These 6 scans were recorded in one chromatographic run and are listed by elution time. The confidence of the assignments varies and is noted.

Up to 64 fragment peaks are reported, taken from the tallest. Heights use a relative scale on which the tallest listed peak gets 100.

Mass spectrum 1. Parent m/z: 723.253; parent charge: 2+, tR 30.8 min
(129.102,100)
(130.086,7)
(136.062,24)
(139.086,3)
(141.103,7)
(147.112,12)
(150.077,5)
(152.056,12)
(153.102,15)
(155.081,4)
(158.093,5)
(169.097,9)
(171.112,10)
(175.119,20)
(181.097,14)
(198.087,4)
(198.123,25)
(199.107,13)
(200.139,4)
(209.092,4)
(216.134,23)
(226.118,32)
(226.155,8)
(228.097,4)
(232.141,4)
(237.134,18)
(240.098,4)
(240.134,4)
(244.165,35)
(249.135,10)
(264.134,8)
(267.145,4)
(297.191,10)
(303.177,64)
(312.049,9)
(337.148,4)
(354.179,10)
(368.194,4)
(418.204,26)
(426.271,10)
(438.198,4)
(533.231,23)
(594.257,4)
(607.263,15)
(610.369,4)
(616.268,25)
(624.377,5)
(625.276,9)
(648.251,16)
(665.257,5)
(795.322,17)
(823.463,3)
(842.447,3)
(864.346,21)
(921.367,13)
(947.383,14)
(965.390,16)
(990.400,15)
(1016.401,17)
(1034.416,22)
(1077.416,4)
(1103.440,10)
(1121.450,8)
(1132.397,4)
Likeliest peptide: KSS(ph)TS(ph)FDDDAGR
Match confidence: high, 90%
Backbone bonds with an ion: 8 of 11
Species: Mus musculus
Residues the ladder does not order: K1-S2, S3-S5
Annotation:
(129.102,100) n/a
(130.086,7) n/a
(136.062,24) n/a
(139.086,3) n/a
(141.103,7) n/a
(147.112,12) n/a
(150.077,5) n/a
(152.056,12) n/a
(153.102,15) n/a
(155.081,4) n/a
(158.093,5) y1-NH3
(169.097,9) n/a
(171.112,10) n/a
(175.119,20) y1
(181.097,14) n/a
(198.087,4) n/a
(198.123,25) b2-H2O
(199.107,13) b2-NH3
(200.139,4) n/a
(209.092,4) n/a
(216.134,23) b2
(226.118,32) n/a
(226.155,8) n/a
(228.097,4) n/a
(232.141,4) y2
(237.134,18) n/a
(240.098,4) n/a
(240.134,4) n/a
(244.165,35) n/a
(249.135,10) n/a
(264.134,8) n/a
(267.145,4) n/a
(297.191,10) n/a
(303.177,64) y3
(312.049,9) n/a
(337.148,4) n/a
(354.179,10) n/a
(368.194,4) n/a
(418.204,26) y4
(426.271,10) n/a
(438.198,4) n/a
(533.231,23) y5
(594.257,4) n/a
(607.263,15) n/a
(610.369,4) n/a
(616.268,25) n/a
(624.377,5) n/a
(625.276,9) n/a
(648.251,16) y6
(665.257,5) n/a
(795.322,17) y7
(823.463,3) n/a
(842.447,3) n/a
(864.346,21) y8-H3PO4
(921.367,13) n/a
(947.383,14) n/a
(965.390,16) y9-H3PO4
(990.400,15) n/a
(1016.401,17) n/a
(1034.416,22) n/a
(1077.416,4) n/a
(1103.440,10) n/a
(1121.450,8) n/a
(1132.397,4) y10-H3PO4

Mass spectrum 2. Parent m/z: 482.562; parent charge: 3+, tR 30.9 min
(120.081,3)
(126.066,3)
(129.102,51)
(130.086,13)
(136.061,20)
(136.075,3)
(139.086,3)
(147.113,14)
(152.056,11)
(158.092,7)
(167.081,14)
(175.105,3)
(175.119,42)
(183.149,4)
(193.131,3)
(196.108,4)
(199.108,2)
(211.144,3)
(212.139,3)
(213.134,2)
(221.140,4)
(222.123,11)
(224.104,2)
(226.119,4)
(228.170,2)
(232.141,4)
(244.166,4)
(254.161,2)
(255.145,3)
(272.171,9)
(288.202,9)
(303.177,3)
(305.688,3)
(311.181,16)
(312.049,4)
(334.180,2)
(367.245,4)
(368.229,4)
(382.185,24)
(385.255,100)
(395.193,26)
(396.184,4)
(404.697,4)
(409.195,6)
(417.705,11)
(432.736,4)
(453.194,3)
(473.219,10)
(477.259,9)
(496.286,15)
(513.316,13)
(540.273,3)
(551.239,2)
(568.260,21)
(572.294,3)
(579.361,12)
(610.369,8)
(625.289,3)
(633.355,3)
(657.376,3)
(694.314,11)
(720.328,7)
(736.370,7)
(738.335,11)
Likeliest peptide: GPRPC(cam)TS(ph)PQPLR
Match confidence: moderate, 75%
Alternative assignments: GPRPC(cam)T(ph)SPQPLR (very low, 25%)
Species: Mus musculus
Annotation (best match):
(120.081,3) n/a
(126.066,3) n/a
(129.102,51) n/a
(130.086,13) n/a
(136.061,20) n/a
(136.075,3) n/a
(139.086,3) n/a
(147.113,14) n/a
(152.056,11) n/a
(158.092,7) y1-NH3
(167.081,14) n/a
(175.105,3) n/a
(175.119,42) y1
(183.149,4) int. PL-CO
(193.131,3) y3 2+
(196.108,4) b4-NH3 2+
(199.108,2) n/a
(211.144,3) int. PL
(212.139,3) n/a
(213.134,2) n/a
(221.140,4) n/a
(222.123,11) n/a
(224.104,2) n/a
(226.119,4) int. PQ
(228.170,2) n/a
(232.141,4) n/a
(244.166,4) n/a
(254.161,2) int. PR
(255.145,3) n/a
(272.171,9) n/a
(288.202,9) y2
(303.177,3) n/a
(305.688,3) y5 2+
(311.181,16) b3
(312.049,4) n/a
(334.180,2) n/a
(367.245,4) y3-H2O
(368.229,4) y3-NH3
(382.185,24) n/a
(385.255,100) y3
(395.193,26) n/a
(396.184,4) n/a
(404.697,4) n/a
(409.195,6) n/a
(417.705,11) n/a
(432.736,4) n/a
(453.194,3) n/a
(473.219,10) n/a
(477.259,9) n/a
(496.286,15) y4-NH3
(513.316,13) y4
(540.273,3) a5
(551.239,2) b5-NH3
(568.260,21) b5
(572.294,3) n/a
(579.361,12) n/a
(610.369,8) y5
(625.289,3) n/a
(633.355,3) n/a
(657.376,3) n/a
(694.314,11) n/a
(720.328,7) n/a
(736.370,7) n/a
(738.335,11) b7-H3PO4

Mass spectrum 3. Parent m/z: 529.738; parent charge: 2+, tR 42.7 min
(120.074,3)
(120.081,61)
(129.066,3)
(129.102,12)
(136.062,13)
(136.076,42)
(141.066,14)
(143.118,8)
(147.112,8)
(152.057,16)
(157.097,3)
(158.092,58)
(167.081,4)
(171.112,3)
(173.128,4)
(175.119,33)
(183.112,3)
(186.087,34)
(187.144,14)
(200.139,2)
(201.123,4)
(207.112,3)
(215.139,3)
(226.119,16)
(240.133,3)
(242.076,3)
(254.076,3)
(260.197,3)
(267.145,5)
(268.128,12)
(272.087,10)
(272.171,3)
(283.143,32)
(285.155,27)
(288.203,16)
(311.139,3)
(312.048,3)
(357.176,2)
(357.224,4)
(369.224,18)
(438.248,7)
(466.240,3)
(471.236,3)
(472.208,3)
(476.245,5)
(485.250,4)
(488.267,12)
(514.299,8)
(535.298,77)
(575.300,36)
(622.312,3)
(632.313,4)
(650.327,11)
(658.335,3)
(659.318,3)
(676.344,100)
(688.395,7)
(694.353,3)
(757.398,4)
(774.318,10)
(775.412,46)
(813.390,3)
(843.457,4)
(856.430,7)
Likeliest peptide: NAVTSMS(ph)IR
Match confidence: high, 95%
Backbone bonds with an ion: 4 of 8
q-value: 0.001
Species: Mus musculus
Residues the ladder does not order: N1-A2, T4-S7
Annotation:
(120.074,3) n/a
(120.081,61) n/a
(129.066,3) n/a
(129.102,12) n/a
(136.062,13) n/a
(136.076,42) n/a
(141.066,14) n/a
(143.118,8) int. AV-CO
(147.112,8) n/a
(152.057,16) n/a
(157.097,3) n/a
(158.092,58) a2
(167.081,4) n/a
(171.112,3) int. AV
(173.128,4) int. VT-CO
(175.119,33) y1
(183.112,3) int. VT-H2O
(186.087,34) b2
(187.144,14) n/a
(200.139,2) n/a
(201.123,4) int. VT
(207.112,3) n/a
(215.139,3) n/a
(226.119,16) n/a
(240.133,3) n/a
(242.076,3) n/a
(254.076,3) n/a
(260.197,3) n/a
(267.145,5) b3-H2O
(268.128,12) b3-NH3
(272.087,10) n/a
(272.171,3) n/a
(283.143,32) n/a
(285.155,27) b3
(288.203,16) y2
(311.139,3) n/a
(312.048,3) n/a
(357.176,2) n/a
(357.224,4) y3-H3PO4
(369.224,18) n/a
(438.248,7) n/a
(466.240,3) n/a
(471.236,3) n/a
(472.208,3) n/a
(476.245,5) n/a
(485.250,4) n/a
(488.267,12) y4-H3PO4
(514.299,8) n/a
(535.298,77) n/a
(575.300,36) y5-H3PO4
(622.312,3) n/a
(632.313,4) n/a
(650.327,11) n/a
(658.335,3) n/a
(659.318,3) n/a
(676.344,100) y6-H3PO4
(688.395,7) n/a
(694.353,3) n/a
(757.398,4) n/a
(774.318,10) y6
(775.412,46) y7-H3PO4
(813.390,3) n/a
(843.457,4) n/a
(856.430,7) n/a

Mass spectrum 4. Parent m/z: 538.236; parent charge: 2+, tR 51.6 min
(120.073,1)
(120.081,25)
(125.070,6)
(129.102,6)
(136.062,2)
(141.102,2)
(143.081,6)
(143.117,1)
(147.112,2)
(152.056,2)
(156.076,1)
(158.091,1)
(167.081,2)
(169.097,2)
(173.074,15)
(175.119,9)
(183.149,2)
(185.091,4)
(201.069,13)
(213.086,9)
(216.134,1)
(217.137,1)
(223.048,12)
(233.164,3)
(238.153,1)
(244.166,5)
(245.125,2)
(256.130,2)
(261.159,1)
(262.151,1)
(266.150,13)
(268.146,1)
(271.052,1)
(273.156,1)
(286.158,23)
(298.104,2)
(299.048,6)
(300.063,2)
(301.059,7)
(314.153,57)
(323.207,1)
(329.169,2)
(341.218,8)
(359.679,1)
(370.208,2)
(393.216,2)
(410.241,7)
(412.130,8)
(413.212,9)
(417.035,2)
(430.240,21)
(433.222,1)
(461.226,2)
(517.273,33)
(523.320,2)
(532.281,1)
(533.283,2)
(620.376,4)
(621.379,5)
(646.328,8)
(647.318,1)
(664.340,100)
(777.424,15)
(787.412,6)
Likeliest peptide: S(ph)MIFSPASR
Match confidence: very high, 99%
Backbone bonds with an ion: 6 of 8
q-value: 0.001
Species: Mus musculus
Residues the ladder does not order: S1-M2, P6-A7
Annotation:
(120.073,1) n/a
(120.081,25) imm. F
(125.070,6) n/a
(129.102,6) n/a
(136.062,2) n/a
(141.102,2) int. PA-CO
(143.081,6) n/a
(143.117,1) n/a
(147.112,2) n/a
(152.056,2) n/a
(156.076,1) n/a
(158.091,1) y1-NH3
(167.081,2) int. SP-H2O
(169.097,2) int. PA
(173.074,15) n/a
(175.119,9) y1
(183.149,2) n/a
(185.091,4) int. SP
(201.069,13) b2-H3PO4
(213.086,9) n/a
(216.134,1) n/a
(217.137,1) n/a
(223.048,12) n/a
(233.164,3) int. IF-CO
(238.153,1) n/a
(244.166,5) n/a
(245.125,2) y2-NH3
(256.130,2) int. SPA
(261.159,1) int. IF
(262.151,1) y2
(266.150,13) n/a
(268.146,1) n/a
(271.052,1) a2
(273.156,1) n/a
(286.158,23) n/a
(298.104,2) n/a
(299.048,6) b2
(300.063,2) n/a
(301.059,7) n/a
(314.153,57) b3-H3PO4
(323.207,1) n/a
(329.169,2) n/a
(341.218,8) n/a
(359.679,1) n/a
(370.208,2) n/a
(393.216,2) n/a
(410.241,7) n/a
(412.130,8) b3
(413.212,9) y4-NH3
(417.035,2) n/a
(430.240,21) y4
(433.222,1) n/a
(461.226,2) b4-H3PO4
(517.273,33) y5
(523.320,2) n/a
(532.281,1) n/a
(533.283,2) n/a
(620.376,4) n/a
(621.379,5) n/a
(646.328,8) y6-H2O
(647.318,1) y6-NH3
(664.340,100) y6
(777.424,15) y7
(787.412,6) n/a

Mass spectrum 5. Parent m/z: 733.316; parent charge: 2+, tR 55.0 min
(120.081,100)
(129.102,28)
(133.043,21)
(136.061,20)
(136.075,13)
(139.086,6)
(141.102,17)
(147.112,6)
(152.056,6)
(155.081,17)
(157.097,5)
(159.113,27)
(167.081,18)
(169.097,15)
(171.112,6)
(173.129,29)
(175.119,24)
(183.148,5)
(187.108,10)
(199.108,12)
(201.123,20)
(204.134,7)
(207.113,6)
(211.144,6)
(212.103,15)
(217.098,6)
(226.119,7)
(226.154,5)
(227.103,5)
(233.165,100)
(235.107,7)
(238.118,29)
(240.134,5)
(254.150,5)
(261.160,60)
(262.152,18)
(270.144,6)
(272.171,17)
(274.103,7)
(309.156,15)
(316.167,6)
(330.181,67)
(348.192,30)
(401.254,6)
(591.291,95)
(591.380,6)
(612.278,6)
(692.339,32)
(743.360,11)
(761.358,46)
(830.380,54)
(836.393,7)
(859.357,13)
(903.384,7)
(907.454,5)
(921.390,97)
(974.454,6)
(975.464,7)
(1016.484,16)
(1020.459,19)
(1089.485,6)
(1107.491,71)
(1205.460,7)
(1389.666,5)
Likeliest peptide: LFSVC(cam)S(ph)TPTMSR
Match confidence: high, 95%
Backbone bonds with an ion: 6 of 11
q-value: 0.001
Species: Mus musculus
Residues the ladder does not order: L1-F2, V4-S6, P8-M10
Annotation:
(120.081,100) imm. F
(129.102,28) n/a
(133.043,21) imm. C(cam)
(136.061,20) n/a
(136.075,13) n/a
(139.086,6) n/a
(141.102,17) n/a
(147.112,6) n/a
(152.056,6) n/a
(155.081,17) n/a
(157.097,5) n/a
(159.113,27) int. SV-CO
(167.081,18) n/a
(169.097,15) int. SV-H2O
(171.112,6) int. TP-CO
(173.129,29) n/a
(175.119,24) y1
(183.148,5) n/a
(187.108,10) int. SV
(199.108,12) int. TP
(201.123,20) n/a
(204.134,7) n/a
(207.113,6) int. FS-CO
(211.144,6) n/a
(212.103,15) n/a
(217.098,6) int. FS-H2O
(226.119,7) n/a
(226.154,5) n/a
(227.103,5) n/a
(233.165,100) a2
(235.107,7) int. FS
(238.118,29) n/a
(240.134,5) n/a
(254.150,5) n/a
(261.160,60) b2
(262.152,18) y2
(270.144,6) n/a
(272.171,17) n/a
(274.103,7) n/a
(309.156,15) n/a
(316.167,6) n/a
(330.181,67) b3-H2O
(348.192,30) b3
(401.254,6) n/a
(591.291,95) y5
(591.380,6) n/a
(612.278,6) n/a
(692.339,32) y6
(743.360,11) n/a
(761.358,46) y7-H3PO4
(830.380,54) n/a
(836.393,7) n/a
(859.357,13) n/a
(903.384,7) n/a
(907.454,5) n/a
(921.390,97) y8-H3PO4
(974.454,6) n/a
(975.464,7) b9-H3PO4
(1016.484,16) n/a
(1020.459,19) y9-H3PO4
(1089.485,6) n/a
(1107.491,71) y10-H3PO4
(1205.460,7) y10
(1389.666,5) n/a

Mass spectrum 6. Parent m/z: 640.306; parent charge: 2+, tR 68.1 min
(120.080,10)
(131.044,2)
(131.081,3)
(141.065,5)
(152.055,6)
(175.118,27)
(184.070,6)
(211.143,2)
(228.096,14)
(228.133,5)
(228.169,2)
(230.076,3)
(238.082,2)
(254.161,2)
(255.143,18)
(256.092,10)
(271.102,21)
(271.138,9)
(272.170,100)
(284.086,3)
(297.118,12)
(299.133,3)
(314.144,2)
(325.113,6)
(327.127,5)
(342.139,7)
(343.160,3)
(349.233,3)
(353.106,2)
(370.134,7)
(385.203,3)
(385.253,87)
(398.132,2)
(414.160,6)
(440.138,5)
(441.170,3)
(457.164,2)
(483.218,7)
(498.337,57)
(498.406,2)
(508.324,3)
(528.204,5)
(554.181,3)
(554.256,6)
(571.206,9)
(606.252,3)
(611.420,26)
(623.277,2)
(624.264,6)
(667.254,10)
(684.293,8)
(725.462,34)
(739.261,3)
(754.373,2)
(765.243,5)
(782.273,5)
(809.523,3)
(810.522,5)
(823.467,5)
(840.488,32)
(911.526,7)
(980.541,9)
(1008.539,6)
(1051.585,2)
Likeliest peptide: S(ph)QGSLNEVLPR
Match confidence: low, 55%
Alternative assignments: SQGS(ph)LNEVLPR (low, 40%)
Annotation (best match):
(120.080,10) n/a
(131.044,2) n/a
(131.081,3) n/a
(141.065,5) n/a
(152.055,6) n/a
(175.118,27) y1
(184.070,6) n/a
(211.143,2) int. LP
(228.096,14) n/a
(228.133,5) int. LN
(228.169,2) n/a
(230.076,3) n/a
(238.082,2) n/a
(254.161,2) y2-H2O
(255.143,18) y2-NH3
(256.092,10) n/a
(271.102,21) n/a
(271.138,9) n/a
(272.170,100) y2
(284.086,3) n/a
(297.118,12) n/a
(299.133,3) n/a
(314.144,2) n/a
(325.113,6) n/a
(327.127,5) n/a
(342.139,7) b4-H3PO4
(343.160,3) int. NEV
(349.233,3) n/a
(353.106,2) n/a
(370.134,7) n/a
(385.203,3) n/a
(385.253,87) y3
(398.132,2) n/a
(414.160,6) n/a
(440.138,5) n/a
(441.170,3) n/a
(457.164,2) n/a
(483.218,7) n/a
(498.337,57) n/a
(498.406,2) n/a
(508.324,3) n/a
(528.204,5) n/a
(554.181,3) n/a
(554.256,6) n/a
(571.206,9) n/a
(606.252,3) n/a
(611.420,26) n/a
(623.277,2) n/a
(624.264,6) n/a
(667.254,10) n/a
(684.293,8) n/a
(725.462,34) n/a
(739.261,3) n/a
(754.373,2) n/a
(765.243,5) n/a
(782.273,5) n/a
(809.523,3) n/a
(810.522,5) n/a
(823.467,5) y7-NH3
(840.488,32) y7
(911.526,7) n/a
(980.541,9) n/a
(1008.539,6) n/a
(1051.585,2) n/a

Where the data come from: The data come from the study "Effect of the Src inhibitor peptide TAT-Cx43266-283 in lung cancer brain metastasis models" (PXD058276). Sampled organism(s): Mus musculus. The study tests whether the Src inhibitor peptide TAT-Cx43266-283 acts against lung cancer brain metastasis, using cancer stem cells from the murine LLC lung cancer line in vitro and as intracranial implants in immunocompetent mice. Phosphoproteomics of cells or brain tumour tissue was used to find signalling pathways changed by the peptide. Lysis in 8 M urea/HEPES with phosphatase inhibitors, reduction with DTT, alkylation with iodoacetamide, immobilized trypsin digestion, AssayMAP Bravo desalting and TiO2 phosphopeptide enrichment; LC-MS/MS on a Q Exactive. Sample conditions: extract: phosphopeptides (titanium dioxide enrichment). Digested with trypsin. The experiment used Q Exactive as its mass spectrometer.